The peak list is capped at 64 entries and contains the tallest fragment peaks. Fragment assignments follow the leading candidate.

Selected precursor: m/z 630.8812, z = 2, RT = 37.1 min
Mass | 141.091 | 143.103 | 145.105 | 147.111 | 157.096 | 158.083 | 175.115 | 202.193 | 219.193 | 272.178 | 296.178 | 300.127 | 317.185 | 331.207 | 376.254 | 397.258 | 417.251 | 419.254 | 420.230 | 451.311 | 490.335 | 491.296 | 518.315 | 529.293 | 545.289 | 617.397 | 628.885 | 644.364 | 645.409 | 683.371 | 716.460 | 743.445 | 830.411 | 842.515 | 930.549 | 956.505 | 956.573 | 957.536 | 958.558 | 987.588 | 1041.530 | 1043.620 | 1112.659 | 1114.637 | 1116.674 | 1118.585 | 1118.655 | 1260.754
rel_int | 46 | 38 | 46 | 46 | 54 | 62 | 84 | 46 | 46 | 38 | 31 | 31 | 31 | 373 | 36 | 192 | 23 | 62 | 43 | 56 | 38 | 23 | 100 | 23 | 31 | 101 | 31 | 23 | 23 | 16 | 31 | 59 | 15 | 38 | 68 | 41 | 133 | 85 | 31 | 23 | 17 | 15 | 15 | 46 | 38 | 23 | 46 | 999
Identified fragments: 331.21 is y_3 +GVR; 644.36 is y_6 +VVD; 743.45 is y_7 +V; 842.52 is y_8 +V; 419.25 is b_1 +[iTRAQ8plex]-N; 518.32 is b_2 +V; 617.40 is b_3 +V; 716.46 is b_4 +V; 930.55 is b_6 +VD; 987.59 is b_7 +G; 490.34 is a_2; 1260.75 is precursor
Best candidate: [iTRAQ8plex]-NVVVVDGVR
ID confidence: 99%
Precursor error: -2.1 ppm
Intensity explained: 54%
Bond coverage: 6 of 8
Taxon: Homo sapiens
Neutral mass: 1259.748 Da
Order not fixed by the main ion series: V5-D6, V8-R9

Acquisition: The sample derives from Homo sapiens. Sample conditions: strain: Calu-3; material: cells. The digest was prepared with trypsin. Acquired on TripleTOF 5600.